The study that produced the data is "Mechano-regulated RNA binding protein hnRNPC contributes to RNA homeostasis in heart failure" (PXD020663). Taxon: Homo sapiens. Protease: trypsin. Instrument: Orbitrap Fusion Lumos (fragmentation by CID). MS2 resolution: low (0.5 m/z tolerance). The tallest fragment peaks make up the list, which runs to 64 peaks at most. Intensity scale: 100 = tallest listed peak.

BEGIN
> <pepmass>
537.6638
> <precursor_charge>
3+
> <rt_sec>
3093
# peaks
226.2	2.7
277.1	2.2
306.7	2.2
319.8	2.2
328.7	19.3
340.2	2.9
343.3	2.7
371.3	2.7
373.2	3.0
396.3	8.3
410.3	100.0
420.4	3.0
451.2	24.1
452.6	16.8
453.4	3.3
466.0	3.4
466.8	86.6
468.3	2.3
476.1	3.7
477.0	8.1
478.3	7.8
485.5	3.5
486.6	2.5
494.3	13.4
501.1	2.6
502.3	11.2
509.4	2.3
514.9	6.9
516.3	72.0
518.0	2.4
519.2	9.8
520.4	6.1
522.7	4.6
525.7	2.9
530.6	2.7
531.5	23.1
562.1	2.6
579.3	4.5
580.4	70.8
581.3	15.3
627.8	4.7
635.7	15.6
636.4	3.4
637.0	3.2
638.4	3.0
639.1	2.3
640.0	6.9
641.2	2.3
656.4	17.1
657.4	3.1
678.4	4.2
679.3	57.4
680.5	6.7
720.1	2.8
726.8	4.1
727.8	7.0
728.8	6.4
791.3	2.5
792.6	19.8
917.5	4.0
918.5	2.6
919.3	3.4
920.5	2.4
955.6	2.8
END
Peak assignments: y1 (451.2), y2 (580.4), y3 (679.3), y4 (792.6), y5 (955.6), y5²⁺ (478.3), b2 (519.2), b3 (656.4), b3²⁺ (328.7), b4²⁺ (410.3), b5²⁺ (466.8), b6²⁺ (516.3), b3-H2O (638.4), p-H2O³⁺ (531.5), y2 13C (581.3), b3 13C (657.4), y3 13C (680.5)
Top hit: [+304.2071]-ITHYIVEK[+304.2071]
How sure: 99%
Lower-ranked matches: none found
Modified residues: a TMTpro tag on the N-terminus and a TMTpro tag on K8; Chemical formula: C63[13C]14H125N13[15N]4O19; Theoretical neutral mass: 1609.9689 Da; Mass error: +0.4 ppm; Share of listed intensity explained: 71%; Backbone bonds with an ion: 6 of 7; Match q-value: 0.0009; Protein match: Titin (TTN, Q8WZ42); Location: 27925-27932